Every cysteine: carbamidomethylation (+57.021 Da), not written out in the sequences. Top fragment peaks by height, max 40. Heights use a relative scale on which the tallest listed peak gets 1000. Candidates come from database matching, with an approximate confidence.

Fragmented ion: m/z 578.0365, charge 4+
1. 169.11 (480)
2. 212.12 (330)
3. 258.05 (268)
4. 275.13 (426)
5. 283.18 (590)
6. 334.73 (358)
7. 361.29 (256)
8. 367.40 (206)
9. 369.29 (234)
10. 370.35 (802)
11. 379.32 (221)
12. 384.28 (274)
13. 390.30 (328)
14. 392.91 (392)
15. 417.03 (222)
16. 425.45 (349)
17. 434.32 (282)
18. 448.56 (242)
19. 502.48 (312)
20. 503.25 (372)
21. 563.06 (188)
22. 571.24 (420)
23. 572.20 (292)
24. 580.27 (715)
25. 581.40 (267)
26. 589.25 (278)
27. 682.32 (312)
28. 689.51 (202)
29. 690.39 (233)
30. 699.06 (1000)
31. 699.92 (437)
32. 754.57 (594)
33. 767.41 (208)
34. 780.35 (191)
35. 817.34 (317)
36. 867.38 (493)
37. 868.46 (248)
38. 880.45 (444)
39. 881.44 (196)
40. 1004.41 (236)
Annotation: no assignments
Possible peptides: no peptide assigned
Precursor neutral mass: 2308.117 Da

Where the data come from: organism=Homo sapiens. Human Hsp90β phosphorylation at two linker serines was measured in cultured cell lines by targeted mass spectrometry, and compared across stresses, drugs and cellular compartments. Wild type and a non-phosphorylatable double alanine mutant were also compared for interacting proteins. Which instrument? Orbitrap Fusion. Expect fragment mass errors of up to 0.5 m/z.